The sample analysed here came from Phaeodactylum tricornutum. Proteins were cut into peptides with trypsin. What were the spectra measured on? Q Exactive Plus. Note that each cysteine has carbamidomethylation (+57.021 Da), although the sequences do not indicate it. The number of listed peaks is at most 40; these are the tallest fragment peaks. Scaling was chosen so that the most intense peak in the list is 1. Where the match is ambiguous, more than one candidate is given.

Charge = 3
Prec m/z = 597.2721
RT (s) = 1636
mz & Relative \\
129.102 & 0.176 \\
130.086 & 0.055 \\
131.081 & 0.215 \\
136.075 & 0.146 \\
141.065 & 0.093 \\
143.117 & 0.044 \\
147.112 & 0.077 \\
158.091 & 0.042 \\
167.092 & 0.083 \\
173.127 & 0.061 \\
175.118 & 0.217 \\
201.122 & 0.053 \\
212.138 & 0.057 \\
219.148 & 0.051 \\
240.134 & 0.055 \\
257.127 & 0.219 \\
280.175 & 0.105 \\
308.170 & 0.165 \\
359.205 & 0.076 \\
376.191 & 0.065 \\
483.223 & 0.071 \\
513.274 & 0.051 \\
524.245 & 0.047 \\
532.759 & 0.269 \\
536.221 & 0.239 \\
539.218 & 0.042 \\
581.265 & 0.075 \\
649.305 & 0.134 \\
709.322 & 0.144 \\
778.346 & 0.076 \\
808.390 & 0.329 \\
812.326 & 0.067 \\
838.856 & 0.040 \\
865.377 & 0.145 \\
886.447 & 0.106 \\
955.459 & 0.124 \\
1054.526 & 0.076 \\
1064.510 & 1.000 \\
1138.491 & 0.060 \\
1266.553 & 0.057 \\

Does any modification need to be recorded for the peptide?
None to report.

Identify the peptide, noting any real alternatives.
ISDAHQCLSEICSNR (high, 99%)

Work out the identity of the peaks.
175.12 y1, 376.19 y3, 536.22 y4, 649.31 y5, 778.35 y6, 865.38 y7, 1138.49 y9, 1266.55 y10, 838.86 y14 2+, 201.12 b2, 524.25 b5, 812.33 b7, 158.09 y1-NH3, 173.13 a2